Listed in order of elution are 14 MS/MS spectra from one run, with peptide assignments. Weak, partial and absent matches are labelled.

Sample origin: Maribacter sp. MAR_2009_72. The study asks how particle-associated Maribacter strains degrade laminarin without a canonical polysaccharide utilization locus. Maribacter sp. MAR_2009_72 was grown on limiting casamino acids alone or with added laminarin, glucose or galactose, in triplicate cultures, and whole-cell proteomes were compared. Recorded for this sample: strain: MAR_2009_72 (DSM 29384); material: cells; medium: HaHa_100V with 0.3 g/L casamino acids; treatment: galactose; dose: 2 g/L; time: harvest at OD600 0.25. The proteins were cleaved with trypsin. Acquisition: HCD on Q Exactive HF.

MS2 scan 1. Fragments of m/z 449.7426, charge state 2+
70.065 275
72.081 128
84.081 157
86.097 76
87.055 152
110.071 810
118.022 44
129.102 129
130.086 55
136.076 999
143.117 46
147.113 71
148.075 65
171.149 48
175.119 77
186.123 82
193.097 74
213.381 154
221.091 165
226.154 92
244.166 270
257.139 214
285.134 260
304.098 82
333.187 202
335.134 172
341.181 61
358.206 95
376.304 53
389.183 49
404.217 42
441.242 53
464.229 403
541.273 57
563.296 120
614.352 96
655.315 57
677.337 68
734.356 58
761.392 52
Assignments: 70.065 imm(P), 84.081 imm(K-NH3), 86.097 imm(L/I), 87.055 imm(N), 110.071 imm(H), 129.102 y1-H2O, 130.086 y1-NH3, 147.113 y1, 226.154 y2-H2O, 244.166 y2, 257.139 a2, 285.134 b2, 341.181 y3-NH3, 358.206 y3, 404.217 internal-FLE[Methyl], 541.273 b4, 614.352 y5, 655.315 b5, 734.356 b6-H2O
Possible peptides: {"HFLE[Methyl]NPK": "90%"}

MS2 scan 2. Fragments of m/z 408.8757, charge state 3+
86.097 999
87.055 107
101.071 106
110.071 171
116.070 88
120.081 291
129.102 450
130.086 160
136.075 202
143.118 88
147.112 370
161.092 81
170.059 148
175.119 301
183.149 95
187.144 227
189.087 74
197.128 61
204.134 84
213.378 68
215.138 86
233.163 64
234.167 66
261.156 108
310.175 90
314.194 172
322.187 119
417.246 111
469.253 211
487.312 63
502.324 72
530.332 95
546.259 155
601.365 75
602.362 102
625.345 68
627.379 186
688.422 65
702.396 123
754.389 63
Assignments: 86.097 imm(L/I), 87.055 imm(N), 129.102 y1-H2O, 130.086 y1-NH3, 136.075 imm(Y), 147.112 y1, 187.144 a2, 197.128 b2-H2O, 215.138 b2, 261.156 y2
Possible peptides: {"ITLYDN[Deamidated]KDNK": "15%", "STQGLSNYLNK": "10%"}

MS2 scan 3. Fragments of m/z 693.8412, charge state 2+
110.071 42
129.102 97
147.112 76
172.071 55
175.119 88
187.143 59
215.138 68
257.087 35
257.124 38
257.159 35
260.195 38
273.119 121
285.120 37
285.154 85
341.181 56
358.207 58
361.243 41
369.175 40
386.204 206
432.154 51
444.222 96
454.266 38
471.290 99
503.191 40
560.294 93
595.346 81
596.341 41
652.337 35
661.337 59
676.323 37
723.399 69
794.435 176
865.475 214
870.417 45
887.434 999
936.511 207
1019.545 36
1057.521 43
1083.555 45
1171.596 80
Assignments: 129.102 y1-H2O, 147.112 y1, 260.195 y2, 285.120 b4-H2O, 361.243 y3, 432.154 b5-H2O, 503.191 b6-H2O, 595.346 y5, 661.337 parent-CH4SO++, 723.399 y6, 794.435 y7, 865.475 y8, 936.511 y9, 1019.545 y10-CH4SO, 1083.555 y10
Possible peptides: {"SGGTM[Oxidation]AAAQSFTIK picked at isotope +1": "99%"}

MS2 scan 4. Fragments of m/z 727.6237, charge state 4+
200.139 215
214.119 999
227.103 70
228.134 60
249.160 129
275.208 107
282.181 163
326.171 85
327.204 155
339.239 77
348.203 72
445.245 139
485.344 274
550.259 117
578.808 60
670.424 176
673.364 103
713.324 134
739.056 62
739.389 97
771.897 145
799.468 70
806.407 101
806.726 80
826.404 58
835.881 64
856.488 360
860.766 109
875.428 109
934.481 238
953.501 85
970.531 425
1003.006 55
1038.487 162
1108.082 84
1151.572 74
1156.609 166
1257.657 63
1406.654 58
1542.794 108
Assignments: 200.139 internal-NI-CO, 214.119 b2, 227.103 internal-PE, 228.134 internal-NI, 275.208 y2, 326.171 internal-DPL, 327.204 b3, 339.239 internal-PIK, 348.203 internal-PLH, 485.344 y4, 578.808 y10++, 670.424 y6, 673.364 internal-PLHPEV, 739.056 y20+++, 739.389 y20+++ 13C, 771.897 y14++, 799.468 y7, 806.407 y22+++, 856.488 y8, 860.766 y23+++, 934.481 y17++, 953.501 y9-NH3, 970.531 y9, 1003.006 y18++, 1108.082 y20++, 1156.609 y10, 1257.657 y11, 1542.794 y14
Possible peptides: {"VNIYSDPLHPEVPTSTWNGEGQPIKK picked at isotope +1": "99%"}

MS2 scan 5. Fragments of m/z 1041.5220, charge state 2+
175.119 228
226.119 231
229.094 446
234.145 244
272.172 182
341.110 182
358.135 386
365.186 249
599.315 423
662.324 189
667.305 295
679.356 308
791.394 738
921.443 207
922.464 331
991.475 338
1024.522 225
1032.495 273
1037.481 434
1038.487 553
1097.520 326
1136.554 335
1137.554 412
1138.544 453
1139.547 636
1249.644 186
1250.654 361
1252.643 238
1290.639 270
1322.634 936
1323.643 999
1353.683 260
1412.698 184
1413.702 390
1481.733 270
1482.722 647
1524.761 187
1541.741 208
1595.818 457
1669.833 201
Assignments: 229.094 b2, 234.145 y2, 341.110 b3-NH3, 358.135 b3, 365.186 y3, 599.315 b5, 791.394 y7, 991.475 y9, 1138.544 y10, 1139.547 y10 13C, 1481.733 y13
Possible peptides: {"NNEKIETLFAEPTEVMSK picked at isotope +2": "90%"}

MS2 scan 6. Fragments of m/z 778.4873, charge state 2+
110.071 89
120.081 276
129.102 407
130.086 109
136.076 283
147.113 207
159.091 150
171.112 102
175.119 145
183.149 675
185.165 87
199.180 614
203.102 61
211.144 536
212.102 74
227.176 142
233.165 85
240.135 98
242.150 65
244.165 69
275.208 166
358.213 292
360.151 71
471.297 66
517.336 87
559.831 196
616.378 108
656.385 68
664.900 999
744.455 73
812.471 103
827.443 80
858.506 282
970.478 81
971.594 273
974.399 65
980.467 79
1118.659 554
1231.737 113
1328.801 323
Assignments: 120.081 imm(F), 129.102 y1-H2O, 130.086 y1-NH3, 147.113 y1, 183.149 internal-IP-CO, 199.180 a2, 211.144 internal-IP, 227.176 b2, 275.208 y2, 358.213 internal-PLF, 471.297 internal-IPLF, 517.336 y4, 559.831 y9++, 616.378 y10++, 656.385 y11-NH3++, 664.900 y11++, 744.455 y6, 858.506 y7, 971.594 y8, 1118.659 y9, 1231.737 y10, 1328.801 y11
Possible peptides: {"LIPLFINNIIEKK picked at isotope +1": "99%"}

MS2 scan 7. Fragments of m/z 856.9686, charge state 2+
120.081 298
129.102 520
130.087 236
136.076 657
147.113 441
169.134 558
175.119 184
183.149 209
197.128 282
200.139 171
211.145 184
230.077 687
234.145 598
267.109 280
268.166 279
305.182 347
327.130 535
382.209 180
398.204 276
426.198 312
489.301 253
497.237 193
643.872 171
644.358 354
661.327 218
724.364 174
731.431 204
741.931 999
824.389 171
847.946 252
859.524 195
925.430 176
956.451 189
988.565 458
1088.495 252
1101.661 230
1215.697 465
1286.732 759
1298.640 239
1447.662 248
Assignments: 129.102 y1-H2O, 130.087 y1-NH3, 147.113 y1, 169.134 internal-PV-CO, 197.128 internal-PV, 230.077 b2, 234.145 y2, 268.166 internal-PVA, 305.182 y3, 327.130 b3, 382.209 internal-NPVA, 398.204 a4, 426.198 b4, 489.301 y5, 497.237 b5, 643.872 y12++, 724.364 b7, 731.431 y7, 741.931 y14++, 847.946 parent-NH3++, 859.524 y8, 988.565 y9, 1101.661 y10, 1215.697 y11, 1286.732 y12
Possible peptides: {"DNPVANIEKLEALASK picked at isotope +1": "99%"}

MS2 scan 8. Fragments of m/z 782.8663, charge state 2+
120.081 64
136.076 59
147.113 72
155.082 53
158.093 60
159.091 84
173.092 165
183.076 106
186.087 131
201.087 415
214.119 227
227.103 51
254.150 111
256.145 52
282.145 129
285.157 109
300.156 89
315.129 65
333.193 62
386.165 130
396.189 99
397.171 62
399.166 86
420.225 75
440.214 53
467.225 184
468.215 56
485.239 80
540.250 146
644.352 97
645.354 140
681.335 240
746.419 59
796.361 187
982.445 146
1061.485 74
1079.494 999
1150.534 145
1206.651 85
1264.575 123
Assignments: 120.081 imm(F), 147.113 y1, 158.093 internal-NA-CO, 159.091 imm(W), 173.092 a2, 183.076 b2-H2O, 186.087 internal-NA, 201.087 b2, 214.119 internal-VN, 282.145 b3-H2O, 285.157 internal-AVN, 300.156 b3, 333.193 y2, 396.189 b4-H2O, 397.171 b4-NH3, 399.166 internal-PWD, 420.225 y3, 467.225 b5-H2O, 485.239 b5, 540.250 y9++, 681.335 y6, 796.361 y7, 982.445 y8, 1061.485 y9-H2O, 1079.494 y9, 1150.534 y10, 1264.575 y11
Possible peptides: {"EAVNAPWDGGFSWK picked at isotope +1": "99%"}

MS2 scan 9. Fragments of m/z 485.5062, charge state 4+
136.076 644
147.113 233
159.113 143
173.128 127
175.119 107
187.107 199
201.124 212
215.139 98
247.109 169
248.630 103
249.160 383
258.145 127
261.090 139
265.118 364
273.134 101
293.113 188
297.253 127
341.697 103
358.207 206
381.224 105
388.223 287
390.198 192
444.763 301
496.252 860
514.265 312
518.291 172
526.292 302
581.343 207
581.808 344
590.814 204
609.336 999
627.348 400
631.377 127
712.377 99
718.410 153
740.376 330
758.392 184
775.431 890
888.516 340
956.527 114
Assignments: 136.076 imm(Y), 147.113 y1, 173.128 internal-SL-CO, 201.124 internal-SL, 215.139 a2, 248.630 b4-H2O++, 258.145 y2-H2O, 261.090 internal-ME, 265.118 internal-EY-CO, 293.113 internal-EY, 381.224 b3-H2O, 388.223 y7++, 390.198 y3, 444.763 y8++, 496.252 b4-H2O, 514.265 b4, 518.291 y4, 526.292 y9++, 581.808 y10-H2O++, 590.814 y10++, 609.336 b5-H2O, 627.348 b5, 631.377 y5, 718.410 y6, 740.376 b6-H2O, 758.392 b6, 775.431 y7, 888.516 y8
Possible peptides: {"ELRDLMEYLGSLKNEK picked at isotope +1": "99%"}

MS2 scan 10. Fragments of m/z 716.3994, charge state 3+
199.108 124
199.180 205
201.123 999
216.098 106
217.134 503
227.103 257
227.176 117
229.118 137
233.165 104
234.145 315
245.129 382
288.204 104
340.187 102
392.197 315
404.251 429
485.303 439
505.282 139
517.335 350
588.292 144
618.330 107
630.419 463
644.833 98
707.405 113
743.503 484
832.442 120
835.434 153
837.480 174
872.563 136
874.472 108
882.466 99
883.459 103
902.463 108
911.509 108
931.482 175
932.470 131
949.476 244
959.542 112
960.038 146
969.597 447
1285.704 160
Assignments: 199.108 internal-PE-CO, 199.180 internal-IL-CO, 201.123 a2, 217.134 internal-PF-CO, 227.103 internal-PE, 227.176 internal-IL, 229.118 b2, 234.145 y2, 245.129 internal-PF, 340.187 internal-PEI, 392.197 internal-PFF, 404.251 y4, 485.303 y9++, 505.282 internal-IPFF, 517.335 y5, 630.419 y6, 707.405 y13++, 743.503 y7, 837.480 y15++, 959.542 y17++, 960.038 y17++ 13C, 969.597 y9, 1285.704 y12
Possible peptides: {"DIPFFLKDSNPEILIGISK picked at isotope +1": "99%"}

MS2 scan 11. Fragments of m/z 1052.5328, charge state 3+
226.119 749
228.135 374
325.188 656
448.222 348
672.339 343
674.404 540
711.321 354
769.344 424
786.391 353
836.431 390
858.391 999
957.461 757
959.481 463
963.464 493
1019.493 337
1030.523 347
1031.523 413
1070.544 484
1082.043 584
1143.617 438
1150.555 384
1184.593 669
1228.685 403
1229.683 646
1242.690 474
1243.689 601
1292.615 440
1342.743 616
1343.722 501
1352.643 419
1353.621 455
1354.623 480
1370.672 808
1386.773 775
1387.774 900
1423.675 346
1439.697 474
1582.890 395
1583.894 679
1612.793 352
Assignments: 226.119 internal-PGA, 325.188 b4, 672.339 b13++, 711.321 y5, 858.391 y6, 957.461 y7, 1070.544 y8, 1184.593 y9, 1370.672 y10, 1612.793 y12
Possible peptides: {"VPGASLVNQDHPQVVEIWNLVFMQYNR picked at isotope +2": "70%", "VPGASLVN[Deamidated]QDHPQVVEIWNLVFMQYNR picked at isotope +1": "10%"}
The extra dalton could be deamidation or an isotope peak.

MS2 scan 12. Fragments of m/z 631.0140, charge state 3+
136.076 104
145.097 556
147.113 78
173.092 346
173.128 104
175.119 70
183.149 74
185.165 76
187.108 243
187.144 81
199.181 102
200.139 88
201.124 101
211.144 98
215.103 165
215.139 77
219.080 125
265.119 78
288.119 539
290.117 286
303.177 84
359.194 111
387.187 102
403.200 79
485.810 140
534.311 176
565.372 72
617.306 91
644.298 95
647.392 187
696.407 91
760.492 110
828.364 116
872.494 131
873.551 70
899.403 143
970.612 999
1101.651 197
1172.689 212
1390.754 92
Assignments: 145.097 a2, 147.113 y1, 173.092 b2, 173.128 internal-LS-CO, 183.149 internal-PL-CO, 187.108 internal-DV-CO, 201.124 internal-LS, 211.144 internal-PL, 215.103 internal-DV, 219.080 internal-SM, 288.119 b3, 290.117 internal-SMA, 359.194 a4, 387.187 b4, 403.200 internal-LSMA, 485.810 y9++, 534.311 y5, 565.372 internal-PLILGA, 647.392 y6, 873.551 y8, 970.612 y9, 1101.651 y10, 1172.689 y11, 1390.754 y13
Possible peptides: {"TADVLSMAMPLILGAMKK picked at isotope +1": "85%", "TADVLSMAMPLLLGAMKK picked at isotope +1": "15%"}
These differ only by I and L, which have the same mass.

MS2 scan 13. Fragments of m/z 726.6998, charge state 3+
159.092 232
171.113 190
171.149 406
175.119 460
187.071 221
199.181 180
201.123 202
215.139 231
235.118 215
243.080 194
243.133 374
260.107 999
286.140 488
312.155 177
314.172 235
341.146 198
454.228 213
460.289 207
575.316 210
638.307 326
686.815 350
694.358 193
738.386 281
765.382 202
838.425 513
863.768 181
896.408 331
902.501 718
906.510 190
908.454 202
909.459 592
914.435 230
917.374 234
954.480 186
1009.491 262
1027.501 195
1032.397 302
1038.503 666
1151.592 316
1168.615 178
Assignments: 175.119 y1, 314.172 internal-IEA, 638.307 y5, 838.425 y7, 896.408 b9-H2O, 909.459 y8, 954.480 y17++, 1009.491 b10-H2O, 1027.501 b10, 1038.503 y9, 1151.592 y10
Possible peptides: {"QAAIE[Methyl]QDGSIIEALSNAMFR": "30%", "QAAIEQD[Methyl]GSIIEALSNAMFR": "5%"}
Same sequence; the site is what is uncertain.

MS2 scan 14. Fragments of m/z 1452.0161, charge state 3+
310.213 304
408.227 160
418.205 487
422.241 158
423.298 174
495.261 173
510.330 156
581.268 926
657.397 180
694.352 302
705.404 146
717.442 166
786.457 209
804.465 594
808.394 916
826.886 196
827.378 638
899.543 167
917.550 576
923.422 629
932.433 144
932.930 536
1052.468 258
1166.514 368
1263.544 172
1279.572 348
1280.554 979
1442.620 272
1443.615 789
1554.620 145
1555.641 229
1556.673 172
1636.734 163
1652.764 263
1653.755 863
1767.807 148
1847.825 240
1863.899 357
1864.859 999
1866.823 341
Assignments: 310.213 internal-PLV, 408.227 b3, 418.205 y3, 422.241 internal-LPNP, 423.298 internal-PLVL, 495.261 b4, 581.268 y4, 694.352 y5, 705.404 b6, 786.457 b7-H2O, 804.465 b7, 808.394 y6, 827.378 y13++, 899.543 b8-H2O, 917.550 b8, 923.422 y7, 932.930 y15++, 1052.468 y8, 1166.514 y9, 1280.554 y10, 1443.615 y11, 1636.734 y13-NH3, 1653.755 y13, 1767.807 y14, 1847.825 y15-NH3, 1864.859 y15
Possible peptides: {"FFLSPLVLPYNADGSYNEFGGSLPNPLYNNEN[Deamidated]NIYENR picked at isotope +1": "85%"}